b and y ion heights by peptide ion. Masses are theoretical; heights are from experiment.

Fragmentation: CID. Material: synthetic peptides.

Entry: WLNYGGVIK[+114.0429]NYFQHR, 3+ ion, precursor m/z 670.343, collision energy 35
* 294.156  10 [y_4^2]
* 300.171  140 [b_2]
* 312.178  20 [y_2]
* 375.688  10 [y_5^2]
* 414.214  70 [b_3]
* 432.709  20 [y_6^2]
* 440.236  40 [y_3]
* 553.778  40 [y_7^2]
* 573.309  30 [b_9^2]
* 577.277  70 [b_4]
* 587.305  110 [y_4]
* 610.320  50 [y_8^2]
* 630.330  30 [b_10^2]
* 634.298  40 [b_5]
* 659.854  60 [y_9^2]
* 688.365  90 [y_10^2]
* 711.862  10 [b_11^2]
* 716.876  270 [y_11^2]
* 750.368  40 [y_5]
* 785.396  10 [b_12^2]
* 790.388  40 [b_7]
* 798.408  519 [y_12^2]
* 849.425  10 [b_13^2]
* 855.429  999 [y_13^2]
* 864.411  60 [y_6]
* 903.472  30 [b_8]
* 911.971  170 [y_14^2]
* 917.955  170 [b_14^2]
* 1106.549  10 [y_7]

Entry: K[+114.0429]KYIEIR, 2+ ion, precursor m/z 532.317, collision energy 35
* 175.119  120 [y_1]
* 288.203  999 [y_2]
* 371.240  320 [b_2]
* 411.248  20 [y_6^2]
* 417.246  170 [y_3]
* 445.261  20 [b_6^2]
* 647.388  90 [b_4]
* 693.393  849 [y_5]
* 776.430  629 [b_5]
* 821.488  90 [y_6]
* 889.514  100 [b_6]

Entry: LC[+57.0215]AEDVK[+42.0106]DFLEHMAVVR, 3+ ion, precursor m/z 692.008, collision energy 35
* 274.187  70 [y_2]
* 345.159  20 [b_3]
* 373.256  10 [y_3]
* 444.293  10 [y_4]
* 474.202  10 [b_4]
* 551.297  40 [y_9^2]
* 560.753  10 [b_9^2]
* 575.333  20 [y_5]
* 589.229  10 [b_5]
* 608.811  40 [y_10^2]
* 617.295  10 [b_10^2]
* 712.392  20 [y_6]
* 743.398  70 [y_12^2]
* 800.911  150 [y_13^2]
* 841.435  20 [y_7]
* 858.403  30 [b_7]
* 865.433  220 [y_14^2]
* 900.918  999 [b_15^2]
* 973.430  10 [b_8]
* 980.966  90 [y_16^2]

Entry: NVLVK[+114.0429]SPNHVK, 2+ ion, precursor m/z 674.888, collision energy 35
* 214.119  170 [b_2]
* 246.181  50 [y_2]
* 327.203  539 [b_3]
* 378.224  10 [b_6^2]
* 383.240  70 [y_3]
* 426.271  230 [b_4]
* 462.257  200 [y_7^2]
* 497.283  60 [y_4]
* 511.791  200 [y_8^2]
* 552.301  20 [b_9^2]
* 568.333  999 [y_9^2]
* 594.336  360 [y_5]
* 601.836  70 [b_10^2]
* 617.867  380 [y_10^2]
* 668.409  70 [b_5]
* 681.368  280 [y_6]
* 755.441  70 [b_6]
* 923.506  909 [y_7]
* 966.537  30 [b_8]
* 1022.574  470 [y_8]
* 1103.596  80 [b_9]
* 1135.658  240 [y_9]
* 1202.664  120 [b_10]

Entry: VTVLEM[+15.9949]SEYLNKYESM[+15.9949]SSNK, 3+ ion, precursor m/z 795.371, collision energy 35
* 300.192  20 [b_3]
* 413.276  40 [b_4]
* 435.220  20 [y_4]
* 481.200  10 [y_8^2]
* 542.318  30 [b_5]
* 545.248  50 [y_9^2]
* 582.255  20 [y_5]
* 602.269  110 [y_10^2]
* 658.811  60 [y_11^2]
* 669.287  120 [y_6]
* 689.354  50 [b_6]
* 712.361  20 [b_12^2]
* 740.343  140 [y_12^2]
* 776.386  70 [b_7]
* 804.864  40 [y_13^2]
* 848.380  180 [y_14^2]
* 858.413  40 [b_14^2]
* 905.428  20 [b_8]
* 921.898  400 [y_15^2]
* 961.393  80 [y_8]
* 986.419  969 [y_16^2]
* 1042.961  999 [y_17^2]
* 1068.492  30 [b_9]
* 1089.488  10 [y_9]
* 1092.495  999 [y_18^2]
* 1143.019  110 [y_19^2]
* 1181.576  30 [b_10]
* 1295.619  20 [b_11]